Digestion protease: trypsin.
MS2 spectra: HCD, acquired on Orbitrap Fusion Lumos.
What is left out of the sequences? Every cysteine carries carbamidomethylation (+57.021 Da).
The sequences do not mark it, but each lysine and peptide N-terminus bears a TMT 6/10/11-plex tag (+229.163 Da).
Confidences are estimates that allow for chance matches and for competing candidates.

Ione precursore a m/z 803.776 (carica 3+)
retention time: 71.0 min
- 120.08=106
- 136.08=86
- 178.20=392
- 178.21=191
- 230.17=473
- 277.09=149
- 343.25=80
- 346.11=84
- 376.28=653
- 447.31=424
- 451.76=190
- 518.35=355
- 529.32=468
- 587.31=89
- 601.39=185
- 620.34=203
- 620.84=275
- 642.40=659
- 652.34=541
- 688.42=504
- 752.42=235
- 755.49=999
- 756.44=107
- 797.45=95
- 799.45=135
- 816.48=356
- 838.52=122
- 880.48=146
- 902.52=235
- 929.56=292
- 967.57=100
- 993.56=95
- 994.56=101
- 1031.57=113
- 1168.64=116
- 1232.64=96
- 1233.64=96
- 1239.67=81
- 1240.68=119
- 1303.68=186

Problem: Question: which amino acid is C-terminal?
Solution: Lysine, symbol K.

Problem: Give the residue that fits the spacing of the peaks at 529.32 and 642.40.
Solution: Gap 113.08: leucine or isoleucine (L/I), residue mass 113.08.

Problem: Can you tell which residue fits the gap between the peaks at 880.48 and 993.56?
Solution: Subtraction gives 113.08, which matches the residue mass of leucine or isoleucine (L/I) (113.08).

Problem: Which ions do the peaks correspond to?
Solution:
  376.28 y1+ +K
  447.31 y2+ +A
  518.35 y3+ +A
  752.42 y5+ +SM(+15.99)
  880.48 y6+ +Q
  993.56 y7+ +I
  529.32 b3+ +ALD
  642.40 b4+ +L
  755.49 b5+ +L
  902.52 b6+ +M(+15.99)
  1031.57 b7+ +E
  1232.64 b9+ +SN
  1303.68 b10+ +A
  601.39 y4-CH4SO+
  688.42 y5-CH4SO+
  816.48 y6-CH4SO+
  929.56 y7-CH4SO+
  838.52 b6-CH4SO+
  967.57 b7-CH4SO+
  1168.64 b9-CH4SO+
  1239.67 b10-CH4SO+
  277.09 internal M(+15.99)E
  230.17 intact tag
  994.56 y7+ 13C
  1233.64 b9+ 13C
  1240.68 b10-CH4SO+ 13C

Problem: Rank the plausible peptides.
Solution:
1. ALDLLM(+15.99)ESNAIIQSM(+15.99)AAK 99%

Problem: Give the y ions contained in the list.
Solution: y1, y2, y3, y5, y6 and y7.

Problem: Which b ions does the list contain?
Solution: b3, b4, b5, b6, b7, b9 and b10.